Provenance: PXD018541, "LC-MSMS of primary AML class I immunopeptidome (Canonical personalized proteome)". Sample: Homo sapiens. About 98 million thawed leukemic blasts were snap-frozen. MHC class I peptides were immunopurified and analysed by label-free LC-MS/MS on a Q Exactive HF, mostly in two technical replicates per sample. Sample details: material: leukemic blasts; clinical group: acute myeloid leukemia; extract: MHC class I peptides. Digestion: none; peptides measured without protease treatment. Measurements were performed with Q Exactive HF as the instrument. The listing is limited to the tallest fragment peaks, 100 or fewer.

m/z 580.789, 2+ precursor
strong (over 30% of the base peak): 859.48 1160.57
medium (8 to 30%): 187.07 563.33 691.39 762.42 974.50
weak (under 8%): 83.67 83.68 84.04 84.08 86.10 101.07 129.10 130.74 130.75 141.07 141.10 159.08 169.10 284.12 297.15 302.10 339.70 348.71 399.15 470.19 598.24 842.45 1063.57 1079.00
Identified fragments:
- y4, 563.33
- y5, 691.39
- y6, 762.42
- y7, 859.48
- y8, 974.50
- b2, 187.07
- b3, 302.10
- b4, 399.15
- b5, 470.19
- b6, 598.24
- y7-NH3, 842.45
- a2, 159.08
- precursor, 1160.57
- int(PA-CO), 141.10
- int(PA), 169.10
- int(DPA), 284.12
- int(PAQ), 297.15
- imm. E-H2O, 84.04
- imm. K-NH3, 84.08
- imm. Q, 101.07
Best candidate: GEDPAQPRKY
Conf.: 99%
Monoisotopic mass: 1159.5622 Da
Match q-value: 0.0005
Residues the ladder does not order: G1-E2, P7-Y10